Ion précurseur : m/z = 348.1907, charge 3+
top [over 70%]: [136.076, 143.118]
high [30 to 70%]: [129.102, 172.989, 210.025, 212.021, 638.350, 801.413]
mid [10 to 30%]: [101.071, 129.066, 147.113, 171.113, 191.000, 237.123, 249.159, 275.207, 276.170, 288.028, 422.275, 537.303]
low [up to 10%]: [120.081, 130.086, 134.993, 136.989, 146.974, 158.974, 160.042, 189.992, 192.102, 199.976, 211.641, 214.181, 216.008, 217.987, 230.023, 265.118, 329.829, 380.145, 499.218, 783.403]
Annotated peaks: 101.071 (a2), 120.081 (imm F), 129.066 (b2), 129.102 (y1-H2O), 130.086 (y1-NH3), 136.076 (imm Y), 143.118 (internal GI-CO), 147.113 (y1), 171.113 (internal GI), 211.641 (y3++), 237.123 (internal YT-CO), 265.118 (internal YT), 275.207 (y2), 276.170 (internal FK), 380.145 (internal YTD), 422.275 (y3), 537.303 (y4), 638.350 (y5), 783.403 (y6-H2O), 801.413 (y6)
Shortlist: {"AGIYTDFKK": "99%"}
Elemental formula: C49H75N11O14
Monoisotopic mass: 1041.5495 Da
Precursor error: +0.7 ppm
Matched intensity: 69%
Cleavages seen: 7 of 8
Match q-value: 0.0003
Protein match: Small ribosomal subunit protein bS21 (rpsU, P48949)
Species: Synechocystis sp.
Neutral mass: 1041.550 Da
Order not shown by the fragments: A1-G2

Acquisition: Sample species: Synechocystis sp. PCC 6803. Protease for the digest: trypsin. Instrument of acquisition: Q Exactive HF. Fragment m/z values are singly charged equivalents where a charge could be assigned, and as recorded otherwise.